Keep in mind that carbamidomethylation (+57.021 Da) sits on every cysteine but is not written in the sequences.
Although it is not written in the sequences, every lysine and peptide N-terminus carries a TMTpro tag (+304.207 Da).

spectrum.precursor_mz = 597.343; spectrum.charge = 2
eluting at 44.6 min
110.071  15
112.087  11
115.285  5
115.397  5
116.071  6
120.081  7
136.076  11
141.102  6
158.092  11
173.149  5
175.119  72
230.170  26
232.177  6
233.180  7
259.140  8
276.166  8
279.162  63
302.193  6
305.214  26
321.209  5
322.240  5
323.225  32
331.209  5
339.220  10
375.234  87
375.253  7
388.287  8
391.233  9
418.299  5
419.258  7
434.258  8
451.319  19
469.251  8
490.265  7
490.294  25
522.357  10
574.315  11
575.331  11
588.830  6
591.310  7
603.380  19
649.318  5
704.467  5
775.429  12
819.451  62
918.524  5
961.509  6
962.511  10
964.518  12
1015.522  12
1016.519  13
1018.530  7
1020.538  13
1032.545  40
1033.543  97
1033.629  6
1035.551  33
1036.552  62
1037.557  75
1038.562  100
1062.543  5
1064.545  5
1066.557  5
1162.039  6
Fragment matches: 112.087 -> imm. R-17, 158.092 -> y1-17, 175.119 -> y1, 259.140 -> y2-17, 276.166 -> y2, 305.214 -> whole tag, 375.234 -> y3, 419.258 -> b1, 490.265 -> y4, 490.294 -> b2, 588.830 -> precursor-17^2, 591.310 -> y5, 603.380 -> b3, 775.429 -> y7, 819.451 -> b5, 918.524 -> b6
Peptide call: NAITDVTR
P(correct): 99%
PTMs: only the fixed ones
Chemical formula: C44[13C]7H89N13[15N]2O17
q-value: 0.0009
Protein match: Exportin-7 (XPO7, Q9UIA9)
Organism: Homo sapiens
Order taken from the database: none

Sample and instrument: This one is from Homo sapiens. Proteins were cut into peptides with trypsin. Instrument: Orbitrap Exploris 480 (fragmentation by HCD).